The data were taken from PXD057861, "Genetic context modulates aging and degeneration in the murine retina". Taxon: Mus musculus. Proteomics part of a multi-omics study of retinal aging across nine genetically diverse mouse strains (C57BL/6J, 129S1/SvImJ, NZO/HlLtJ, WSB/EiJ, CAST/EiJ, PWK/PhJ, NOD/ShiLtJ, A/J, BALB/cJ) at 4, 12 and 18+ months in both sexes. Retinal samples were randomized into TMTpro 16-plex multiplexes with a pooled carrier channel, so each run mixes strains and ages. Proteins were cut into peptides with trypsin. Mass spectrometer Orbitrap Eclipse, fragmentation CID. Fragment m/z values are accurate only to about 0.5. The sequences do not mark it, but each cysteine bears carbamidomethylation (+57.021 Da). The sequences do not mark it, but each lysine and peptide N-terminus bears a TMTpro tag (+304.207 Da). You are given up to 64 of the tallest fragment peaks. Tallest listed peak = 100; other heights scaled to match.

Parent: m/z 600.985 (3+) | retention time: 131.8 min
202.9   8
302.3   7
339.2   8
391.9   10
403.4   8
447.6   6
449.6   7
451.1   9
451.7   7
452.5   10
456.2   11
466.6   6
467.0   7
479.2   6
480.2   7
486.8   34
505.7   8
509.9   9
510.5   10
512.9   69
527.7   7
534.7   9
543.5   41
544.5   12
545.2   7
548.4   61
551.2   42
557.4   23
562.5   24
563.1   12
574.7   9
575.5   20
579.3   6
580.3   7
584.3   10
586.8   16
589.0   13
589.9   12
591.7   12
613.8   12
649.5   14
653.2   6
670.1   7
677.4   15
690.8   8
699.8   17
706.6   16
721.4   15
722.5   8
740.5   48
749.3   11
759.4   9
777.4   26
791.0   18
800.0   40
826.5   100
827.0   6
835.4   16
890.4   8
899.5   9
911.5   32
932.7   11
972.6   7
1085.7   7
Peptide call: FSNEEIAMATVTAL
How sure: good
Mods: only the fixed ones; Bonds covered: 10 of 13; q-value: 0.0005; Precursor neutral mass: 1799.933 Da; Peptide ends: one end was not made by the enzyme
Explained peaks: 403.4 [y4], 575.5 [y6], 706.6 [y7], 777.4 [y8], 890.4 [y9], 452.5 [b1], 911.5 [b5], 512.9 [b6++], 548.4 [b7++], 613.8 [b8++], 649.5 [b9++], 699.8 [b10++], 749.3 [b11++], 800.0 [b12++], 835.4 [b13++], 557.4 [y6-H2O], 740.5 [b11-H2O++], 791.0 [b12-H2O++], 826.5 [b13-H2O++]